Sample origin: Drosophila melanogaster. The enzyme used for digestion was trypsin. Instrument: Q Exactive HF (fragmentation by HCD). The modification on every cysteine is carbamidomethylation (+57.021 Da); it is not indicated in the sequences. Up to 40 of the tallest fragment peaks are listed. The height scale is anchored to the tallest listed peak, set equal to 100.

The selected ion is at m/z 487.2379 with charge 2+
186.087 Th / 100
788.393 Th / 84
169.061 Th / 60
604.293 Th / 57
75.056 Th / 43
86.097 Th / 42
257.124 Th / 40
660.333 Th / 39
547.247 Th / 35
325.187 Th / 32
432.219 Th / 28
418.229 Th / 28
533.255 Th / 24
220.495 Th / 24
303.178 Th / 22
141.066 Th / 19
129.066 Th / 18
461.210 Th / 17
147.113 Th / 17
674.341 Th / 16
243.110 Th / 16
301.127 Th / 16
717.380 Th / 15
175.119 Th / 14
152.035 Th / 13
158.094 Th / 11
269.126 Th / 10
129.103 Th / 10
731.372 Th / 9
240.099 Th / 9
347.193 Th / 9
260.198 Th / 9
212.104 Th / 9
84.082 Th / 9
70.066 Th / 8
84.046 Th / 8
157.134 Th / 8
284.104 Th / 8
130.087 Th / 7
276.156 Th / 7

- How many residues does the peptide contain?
  Its length is 9 residues.

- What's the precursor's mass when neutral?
  972.461 Da. Working: subtract the proton mass 1.00728 from the m/z, then multiply by 2.

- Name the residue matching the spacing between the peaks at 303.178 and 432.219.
  The peaks are 129.041 apart, matching glutamate (E) with residue mass 129.043.

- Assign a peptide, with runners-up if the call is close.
  - GQGALDEQR (confidence 99%)

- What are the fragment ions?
  84.046 E-18 immonium; 86.097 L/I immonium; 129.066 int GA; 158.094 a2; 169.061 b2-17; 175.119 y1; 186.087 b2; 243.110 b3; 257.124 int QGA; 303.178 y2; 432.219 y3; 547.247 y4; 660.333 y5; 731.372 y6; 788.393 y7

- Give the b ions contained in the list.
  b2 and b3.

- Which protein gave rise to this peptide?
  Small ribosomal subunit protein mS23 (mRpS23, Q8IP62), residues 104 to 112.

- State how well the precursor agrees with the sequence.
  The expected m/z is 487.2385, making the error -1.3 ppm.

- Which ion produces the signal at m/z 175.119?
  It is y1 at m/z 175.119: the last residue (R), charge 1+.